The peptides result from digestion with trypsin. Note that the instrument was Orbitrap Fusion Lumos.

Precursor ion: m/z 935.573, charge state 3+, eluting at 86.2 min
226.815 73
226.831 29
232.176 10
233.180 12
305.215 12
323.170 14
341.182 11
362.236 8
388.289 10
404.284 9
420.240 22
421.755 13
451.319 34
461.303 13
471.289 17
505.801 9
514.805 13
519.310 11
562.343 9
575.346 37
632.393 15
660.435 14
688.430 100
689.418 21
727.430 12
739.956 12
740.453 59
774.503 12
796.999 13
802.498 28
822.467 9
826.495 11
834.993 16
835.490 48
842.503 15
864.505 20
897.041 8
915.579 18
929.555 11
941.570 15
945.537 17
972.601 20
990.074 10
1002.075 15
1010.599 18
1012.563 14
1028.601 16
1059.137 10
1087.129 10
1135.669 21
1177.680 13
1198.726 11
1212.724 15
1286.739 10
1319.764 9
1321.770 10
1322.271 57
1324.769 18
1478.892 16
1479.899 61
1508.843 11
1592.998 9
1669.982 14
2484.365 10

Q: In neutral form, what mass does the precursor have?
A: 2803.697 Da [(m/z − 1.00728) × 3].

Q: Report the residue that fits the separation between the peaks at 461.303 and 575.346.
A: Between the peaks lies a gap of 114.043, matching asparagine (N), for which the residue mass is 114.043.

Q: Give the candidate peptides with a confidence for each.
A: (tmtpro)-GVNLPGVSIALPALAEK(tmtpro)DK(tmtpro)
Chance of being right: 0.99

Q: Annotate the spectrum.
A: 688.430 b4 | 1479.899 y8 | 740.453 y8 2+ | 575.346 b3 | 451.319 y1 | 1028.601 b8 | 1212.724 b10 | 941.570 b7 | 842.503 b6 | 660.435 a4 | 796.999 y9 2+ | 461.303 b2 | 305.215 whole tag | 341.182 internal PGVS | 1198.726 y5 | 1059.137 y15 2+ | 362.236 b1
Another precursor seems to contribute: (tmtpro)-DVLGLLGYPQK(tmtpro)GEVFEK(tmtpro) (3+, m/z 935.55): 519.310 b2 | 632.393 b3 | 689.418 b4 | 727.430 y3 | 802.498 b5 | 826.495 y4 | 915.579 b6 | 972.601 b7 | 1012.563 y6 | 1135.669 b8 | 1669.982 y9